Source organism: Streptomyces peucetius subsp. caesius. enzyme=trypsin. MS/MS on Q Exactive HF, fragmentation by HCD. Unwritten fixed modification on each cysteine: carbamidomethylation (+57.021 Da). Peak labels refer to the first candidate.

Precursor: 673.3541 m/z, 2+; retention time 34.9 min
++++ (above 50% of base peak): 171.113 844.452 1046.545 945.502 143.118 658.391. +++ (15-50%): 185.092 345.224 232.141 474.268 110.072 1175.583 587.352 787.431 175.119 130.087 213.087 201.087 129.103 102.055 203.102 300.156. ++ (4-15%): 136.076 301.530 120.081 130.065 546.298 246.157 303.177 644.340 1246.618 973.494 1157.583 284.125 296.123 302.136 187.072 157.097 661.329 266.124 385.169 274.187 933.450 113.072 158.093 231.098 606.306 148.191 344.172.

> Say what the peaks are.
{"immonium E": 102.06, "a2": 143.12, "y1-NH3": 158.09, "b2": 171.11, "y1": 175.12, "internal TT-H2O": 185.09, "internal GE": 187.07, "internal AE": 201.09, "internal TT": 203.10, "internal ET-H2O": 213.09, "internal ET": 231.10, "y2": 232.14, "internal AET-H2O": 284.13, "b3": 300.16, "internal AET": 302.14, "y3": 345.22, "y4": 474.27, "y5": 587.35, "y6": 658.39, "y7": 787.43, "y8": 844.45, "y9": 945.50, "y10": 1046.55, "y11-H2O": 1157.58, "y11": 1175.58, "y12": 1246.62}

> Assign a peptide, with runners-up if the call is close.
VAETTGEALEIGR
Conf.: very strong, 99%
Other possibilities: none in contention

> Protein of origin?
3-hydroxybutyryl-CoA dehydrogenase (OGH68_06625, A0ABY6I5A2), residues 32 to 44.

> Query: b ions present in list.
b2 and b3.